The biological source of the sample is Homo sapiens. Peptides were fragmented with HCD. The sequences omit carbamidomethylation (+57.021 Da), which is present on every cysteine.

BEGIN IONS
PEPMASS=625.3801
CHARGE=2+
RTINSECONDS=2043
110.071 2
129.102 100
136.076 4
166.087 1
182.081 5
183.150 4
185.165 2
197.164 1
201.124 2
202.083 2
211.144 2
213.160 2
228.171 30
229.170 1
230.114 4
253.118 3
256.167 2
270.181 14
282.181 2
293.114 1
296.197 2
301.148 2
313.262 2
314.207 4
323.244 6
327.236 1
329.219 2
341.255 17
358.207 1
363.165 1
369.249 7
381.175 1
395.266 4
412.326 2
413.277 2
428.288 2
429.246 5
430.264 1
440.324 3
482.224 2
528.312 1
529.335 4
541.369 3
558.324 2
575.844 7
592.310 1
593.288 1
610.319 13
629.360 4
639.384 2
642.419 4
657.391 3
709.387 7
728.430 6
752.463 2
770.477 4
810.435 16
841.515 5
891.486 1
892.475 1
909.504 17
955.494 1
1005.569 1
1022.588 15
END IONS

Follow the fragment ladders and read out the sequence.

The uncharged mass of the precursor at m/z 625.3801 (2+) is 1248.746 Da.

Reading the y ions from the C-terminus, with water plus a proton (19.018) as the start:
y1 182.081: +163.063 = Y
y2 253.118: +71.037 = A
y3 381.175: +128.057 = Q
y4 482.224: +101.049 = T
y5 610.319: +128.095 = K
y6 709.387: +99.068 = V
y7 810.435: +101.048 = T
y8 909.504: +99.069 = V
y9 1022.588: +113.084 = L/I
Step from the last y ion to MH+: 227.16 = possibly K + V

The b series is read from the N-terminus and starts from a proton (1.007):
b2 228.171: +227.164 = possibly K + V
b3 341.255: +113.084 = L/I
b4 440.324: +99.069 = V
b5 541.369: +101.045 = T

So far the sequence reads {227.164}LVTVKTQAY, with masses in place of the unread parts. Read L as L or I.

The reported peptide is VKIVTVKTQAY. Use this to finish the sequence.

VK accounts for the 227.164 gap (calc. 227.163).
Its calculated mass is 1248.744 Da, and the precursor gives 1248.746.

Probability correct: 99%
Matched peaks: 182.08 y1+ | 253.12 y2+ | 381.18 y3+ | 482.22 y4+ | 610.32 y5+ | 709.39 y6+ | 810.44 y7+ | 909.50 y8+ | 1022.59 y9+ | 575.84 y10++ | 228.17 b2+ | 341.26 b3+ | 440.32 b4+ | 541.37 b5+ | 363.17 y3-H2O+ | 592.31 y5-H2O+ | 593.29 y5-NH3+ | 891.49 y8-H2O+ | 892.48 y8-NH3+ | 1005.57 y9-NH3+ | 211.14 b2-NH3+ | 323.24 b3-H2O+ | 313.26 a3+ | 412.33 a4+ | 185.17 internal IV-CO | 201.12 internal VT | 213.16 internal IV | 230.11 internal TQ | 296.20 internal IVT-H2O | 301.15 internal TQA | 314.21 internal IVT | 329.22 internal TVK | 358.21 internal KTQ | 413.28 internal IVTV | 428.29 internal VTVK | 429.25 internal KTQA | 430.26 internal TVKT | 136.08 imm Y